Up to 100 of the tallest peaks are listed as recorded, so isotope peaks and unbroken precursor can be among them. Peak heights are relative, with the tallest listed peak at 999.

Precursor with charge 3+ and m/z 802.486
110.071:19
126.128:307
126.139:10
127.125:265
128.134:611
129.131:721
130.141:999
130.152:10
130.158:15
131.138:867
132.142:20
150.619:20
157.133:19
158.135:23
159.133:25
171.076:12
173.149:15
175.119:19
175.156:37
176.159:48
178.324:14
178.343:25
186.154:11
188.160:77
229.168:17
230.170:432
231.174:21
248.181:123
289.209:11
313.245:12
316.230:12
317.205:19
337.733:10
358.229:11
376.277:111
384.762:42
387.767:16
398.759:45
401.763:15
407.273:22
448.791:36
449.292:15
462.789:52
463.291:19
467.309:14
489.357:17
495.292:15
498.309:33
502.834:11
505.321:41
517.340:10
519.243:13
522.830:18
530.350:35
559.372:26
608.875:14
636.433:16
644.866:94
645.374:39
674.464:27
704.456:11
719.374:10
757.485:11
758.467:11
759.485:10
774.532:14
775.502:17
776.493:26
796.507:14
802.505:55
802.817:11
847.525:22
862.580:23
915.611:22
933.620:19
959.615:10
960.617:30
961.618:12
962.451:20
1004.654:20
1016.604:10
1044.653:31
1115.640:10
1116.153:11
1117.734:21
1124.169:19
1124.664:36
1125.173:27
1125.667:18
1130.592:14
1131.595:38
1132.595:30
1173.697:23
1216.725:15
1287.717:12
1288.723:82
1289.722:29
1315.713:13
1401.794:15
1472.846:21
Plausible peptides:
1. (+229.16)-SK(+229.16)QLEEDIAAK(+229.16)EK(+229.16), probability 99%
PTMs: a TMT 6/10/11-plex tag on the N-terminus, a TMT 6/10/11-plex tag on K2, a TMT 6/10/11-plex tag on K11 and a TMT 6/10/11-plex tag on K13; Formula: C95[13C]16H189N21[15N]4O32; Theoretical neutral mass: 2404.4349 Da; Intensity explained: 77%; Cleavages seen: 12 of 12; Protein: Isoform 6 of Tropomyosin alpha-1 chain (TPM1, P09493-6); Residues: 36-48; Protein's organism: Homo sapiens; Observed mass: 2404.436 Da; Residues whose order the peaks leave open: none
Assignments:
reporter ion: 126.13
reporter ion: 127.13
reporter ion: 128.13
reporter ion: 129.13
reporter ion: 130.14
reporter ion: 131.14
reporter ion iso1: 132.14
cleaved tag: 230.17
cleaved tag iso1: 231.17
a1: 289.21
b1: 317.21
b2^2+: 337.73
y1: 376.28
b3^2+: 401.76
y4^2+: 467.31
y5^2+: 502.83
y2: 505.32
b5^2+: 522.83
y6^2+: 559.37
b7^2+: 644.87
b7^2+ iso1: 645.37
b2: 674.46
a3: 774.53
y3: 862.58
b4: 915.61
y4: 933.62
y5: 1004.65
b5: 1044.65
y6: 1117.73
b6: 1173.70
b7: 1288.72
b7 iso1: 1289.72
b8: 1401.79
b9: 1472.85

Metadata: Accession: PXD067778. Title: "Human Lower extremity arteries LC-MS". The sample was taken from Homo sapiens. Sample details: material: lower extremity artery. The proteins had been digested by trypsin. Precursors were fragmented using HCD; instrument: TripleTOF 5600.